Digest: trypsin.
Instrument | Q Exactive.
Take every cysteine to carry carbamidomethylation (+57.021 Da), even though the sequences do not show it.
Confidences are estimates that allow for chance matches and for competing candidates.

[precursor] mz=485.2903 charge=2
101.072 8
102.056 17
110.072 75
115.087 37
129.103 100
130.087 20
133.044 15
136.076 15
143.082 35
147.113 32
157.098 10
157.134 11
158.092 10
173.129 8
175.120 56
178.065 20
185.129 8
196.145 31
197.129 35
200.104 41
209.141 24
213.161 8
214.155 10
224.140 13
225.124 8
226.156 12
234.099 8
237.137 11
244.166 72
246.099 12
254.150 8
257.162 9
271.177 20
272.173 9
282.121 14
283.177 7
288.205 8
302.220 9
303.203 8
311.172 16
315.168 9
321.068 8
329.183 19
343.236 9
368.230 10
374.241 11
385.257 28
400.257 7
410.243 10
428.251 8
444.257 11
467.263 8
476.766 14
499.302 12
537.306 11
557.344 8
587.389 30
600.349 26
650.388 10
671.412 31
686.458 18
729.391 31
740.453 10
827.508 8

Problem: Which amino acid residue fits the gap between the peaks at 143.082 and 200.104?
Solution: The distance between the peaks is 57.022, which fits the residue mass of glycine (G), 57.021.

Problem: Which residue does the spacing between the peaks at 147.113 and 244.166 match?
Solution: The two peaks differ by 97.053; this matches proline (P), residue mass 97.053.

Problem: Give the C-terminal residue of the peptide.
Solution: Lysine (K)

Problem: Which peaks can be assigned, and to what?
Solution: y1-H2O at 129.103, y2 at 244.166, b3 at 200.104, a2 at 115.087, b2 at 143.082, y1 at 147.113, y7 at 671.412, y1-NH3 at 130.087, internal GGTI at 329.183, y2-H2O at 226.156, y3 at 343.236, internal VGGT at 315.168, y9 at 827.508

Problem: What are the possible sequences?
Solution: AAGVGGTIVPK
Match probability: 99%
Alternative assignments: none close

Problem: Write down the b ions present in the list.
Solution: b2 and b3.

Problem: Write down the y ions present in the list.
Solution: y1, y2, y3, y7 and y9.

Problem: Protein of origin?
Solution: Rho1 (rho-4, V5IP74), residues 316 to 326.

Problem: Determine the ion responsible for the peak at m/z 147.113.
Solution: m/z 147.113 is assigned as y1, that is, the last residue (K), charge 1+.